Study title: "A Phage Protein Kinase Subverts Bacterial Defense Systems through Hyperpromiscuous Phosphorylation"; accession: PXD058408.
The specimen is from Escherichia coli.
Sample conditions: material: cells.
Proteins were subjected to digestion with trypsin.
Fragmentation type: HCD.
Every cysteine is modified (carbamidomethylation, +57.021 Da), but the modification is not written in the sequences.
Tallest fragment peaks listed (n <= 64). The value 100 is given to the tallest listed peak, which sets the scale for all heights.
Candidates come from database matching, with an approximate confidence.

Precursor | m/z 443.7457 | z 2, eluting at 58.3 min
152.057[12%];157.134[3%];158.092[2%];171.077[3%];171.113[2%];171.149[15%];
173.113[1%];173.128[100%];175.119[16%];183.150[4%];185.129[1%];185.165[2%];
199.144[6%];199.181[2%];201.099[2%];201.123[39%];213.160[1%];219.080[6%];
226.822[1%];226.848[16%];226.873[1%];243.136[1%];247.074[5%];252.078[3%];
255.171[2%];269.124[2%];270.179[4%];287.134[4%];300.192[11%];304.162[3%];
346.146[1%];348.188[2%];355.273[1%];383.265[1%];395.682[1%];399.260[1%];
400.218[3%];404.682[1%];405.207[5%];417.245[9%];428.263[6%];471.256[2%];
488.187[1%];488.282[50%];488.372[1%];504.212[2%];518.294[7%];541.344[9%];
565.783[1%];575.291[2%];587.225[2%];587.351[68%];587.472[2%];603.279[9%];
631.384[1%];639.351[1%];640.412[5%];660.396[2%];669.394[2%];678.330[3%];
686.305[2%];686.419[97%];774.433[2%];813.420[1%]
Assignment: DMVIGPVR (fairly confident, 90%)
Modifications: none | Chemical formula: C38H67N11O11S | Calculated monoisotopic mass: 885.4742 Da | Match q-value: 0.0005 | From protein: Cyclic pyranopterin monophosphate synthase (moaC, P0A740) | Protein positions: 136-143
Ions assigned: y1 = 175.119, y5 = 541.344, a2 = 219.080, y4 = 428.263, b2 = 247.074, y6 = 640.412, y1-NH3 = 158.092, b3 = 346.146
Probably mixed in: SIVVAIER (2+), giving b2 = 201.123, b3 = 300.192, y2 = 304.162, b4 = 399.260, y3 = 417.245, y4 = 488.282, y5 = 587.351, y6 = 686.419